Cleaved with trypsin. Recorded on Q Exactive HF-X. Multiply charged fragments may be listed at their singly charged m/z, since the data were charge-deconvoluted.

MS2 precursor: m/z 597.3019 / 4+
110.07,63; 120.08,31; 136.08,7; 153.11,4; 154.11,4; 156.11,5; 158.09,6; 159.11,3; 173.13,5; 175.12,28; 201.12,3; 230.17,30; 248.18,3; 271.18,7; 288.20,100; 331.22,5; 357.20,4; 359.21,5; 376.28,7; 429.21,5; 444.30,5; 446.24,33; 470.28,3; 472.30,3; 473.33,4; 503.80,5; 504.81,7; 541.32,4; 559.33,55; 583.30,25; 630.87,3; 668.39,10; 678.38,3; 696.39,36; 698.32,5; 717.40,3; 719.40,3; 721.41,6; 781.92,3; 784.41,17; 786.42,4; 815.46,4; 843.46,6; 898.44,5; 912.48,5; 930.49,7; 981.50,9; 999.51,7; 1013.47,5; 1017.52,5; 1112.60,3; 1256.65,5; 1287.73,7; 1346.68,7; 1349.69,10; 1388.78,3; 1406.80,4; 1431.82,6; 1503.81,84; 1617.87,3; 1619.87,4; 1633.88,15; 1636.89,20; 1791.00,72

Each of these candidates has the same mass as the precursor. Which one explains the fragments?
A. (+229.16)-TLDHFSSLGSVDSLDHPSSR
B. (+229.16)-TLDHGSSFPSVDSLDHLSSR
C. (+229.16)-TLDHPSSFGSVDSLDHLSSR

A
Matches among the b and y ions: 13 for A, 5 for B and 5 for C.

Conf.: 0.99
Marked peaks: 175.12: y1, 446.24: y4, 583.30: y5, 698.32: y6, 898.44: y8, 1013.47: y9, 331.22: b1, 444.30: b2, 559.33: b3, 696.39: b4, 843.46: b5, 930.49: b6, 1017.52: b7, 158.09: y1-NH3, 429.21: y4-NH3, 541.32: b3-H2O, 678.38: b4-H2O, 912.48: b6-H2O, 999.51: b7-H2O, 1112.60: b8-H2O, 1256.65: b10-H2O, 668.39: a4, 815.46: a5, 173.13: internal SL-CO, 201.12: internal SL, 110.07: imm. H, 120.08: imm. F, 230.17: cleaved tag